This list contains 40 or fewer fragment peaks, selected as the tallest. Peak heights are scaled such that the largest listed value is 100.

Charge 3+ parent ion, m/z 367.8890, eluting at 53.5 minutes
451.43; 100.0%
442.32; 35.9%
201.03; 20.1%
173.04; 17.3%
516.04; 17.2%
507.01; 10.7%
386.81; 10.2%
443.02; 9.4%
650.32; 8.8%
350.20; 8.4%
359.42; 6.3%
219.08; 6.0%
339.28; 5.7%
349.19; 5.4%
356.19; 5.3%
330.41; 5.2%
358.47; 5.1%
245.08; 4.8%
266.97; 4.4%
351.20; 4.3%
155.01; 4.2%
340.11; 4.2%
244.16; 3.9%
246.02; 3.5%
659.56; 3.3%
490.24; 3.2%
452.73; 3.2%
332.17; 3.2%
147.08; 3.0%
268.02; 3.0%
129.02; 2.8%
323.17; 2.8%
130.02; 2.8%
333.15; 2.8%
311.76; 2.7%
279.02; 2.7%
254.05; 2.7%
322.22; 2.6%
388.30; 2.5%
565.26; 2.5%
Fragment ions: 147.08: y1 +K | 388.30: y3 +IK | 659.56: y6 +SAL | 386.81: y7(2+) +I | 451.43: y8(2+) +E | 516.04: y9(2+) +E | 201.03: b2 +AE | 442.32: y8-H2O(2+) | 507.01: y9-H2O(2+) | 173.04: a2 | 443.02: b4 or y8-NH3(2+)
ID: AEEISALIKK
How sure: secure, 99%
Next best: none found
Formula: C49H88N12O16
Theoretical neutral mass: 1100.6441 Da
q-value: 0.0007
Organism: Thermaerobacillus caldiproteolyticus
Neutral mass: 1100.645 Da
Stretches of unproven order: S5-L7, I8-K9

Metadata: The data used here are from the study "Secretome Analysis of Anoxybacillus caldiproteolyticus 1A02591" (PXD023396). Derived from Thermaerobacillus caldiproteolyticus. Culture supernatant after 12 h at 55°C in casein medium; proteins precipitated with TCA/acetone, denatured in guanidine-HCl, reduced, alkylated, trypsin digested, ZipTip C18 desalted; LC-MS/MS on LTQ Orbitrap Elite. Digestion enzyme: trypsin. MS instrument: LTQ Orbitrap Elite | fragmentation: CID. Fragment masses are of low resolution, good to about 0.5 m/z.